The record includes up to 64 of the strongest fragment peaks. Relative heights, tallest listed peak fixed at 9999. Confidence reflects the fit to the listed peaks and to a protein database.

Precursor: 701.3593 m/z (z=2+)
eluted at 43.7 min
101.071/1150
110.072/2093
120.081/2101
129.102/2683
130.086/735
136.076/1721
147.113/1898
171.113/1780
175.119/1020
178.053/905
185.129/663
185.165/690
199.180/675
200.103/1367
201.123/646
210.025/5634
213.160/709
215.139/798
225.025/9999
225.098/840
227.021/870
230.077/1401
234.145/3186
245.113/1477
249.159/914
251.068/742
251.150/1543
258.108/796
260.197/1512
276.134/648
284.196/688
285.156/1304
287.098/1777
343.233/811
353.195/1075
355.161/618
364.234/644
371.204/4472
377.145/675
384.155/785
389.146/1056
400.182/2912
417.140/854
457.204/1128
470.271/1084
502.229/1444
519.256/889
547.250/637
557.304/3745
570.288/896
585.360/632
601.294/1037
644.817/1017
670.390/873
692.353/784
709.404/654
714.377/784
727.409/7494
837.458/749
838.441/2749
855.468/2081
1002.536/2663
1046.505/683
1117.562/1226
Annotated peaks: 147.113: y1, 234.145: y2, 371.204: y3, 470.271: y4, 557.304: y5, 670.390: y6, 727.409: y7, 855.468: y8, 1002.536: y9, 1117.562: y10, 644.817: y12 2+, 171.113: b2, 285.156: b3, 400.182: b4, 547.250: b5, 129.102: y1-H2O, 130.086: y1-NH3, 353.195: y3-H2O, 709.404: y7-H2O, 837.458: y8-H2O, 838.441: y8-NH3, 519.256: a5, 692.353: parent-H2O 2+, 201.123: LS internal, 225.098: HS internal, 230.077: ND internal, 276.134: FQ internal, 287.098: GND internal, 377.145: NDF internal, 101.071: immonium Q, 110.072: immonium H, 120.081: immonium F
Likeliest peptide: LGNDFQGLSVHSK
Confidence: 99%
Elemental formula: C61H96N18O20 | Precursor mass error: -0.6 ppm | Intensity explained: 57% | Backbone bonds with an ion: 12 of 12 | Protein: VOC domain-containing protein (PLOB_00017584, A0ABN8NH08) | Residues: 82-94 | Species: Porites lobata | Precursor neutral mass: 1400.704 Da | Residues whose order the peaks leave open: none

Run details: Organism(s): Porites lobata. Sample details: material: coral fragment; extract: host S9 post-mitochondrial protein fraction, tryptic digest. The proteins were cleaved with trypsin. Instrument: Q Exactive (fragmentation by HCD).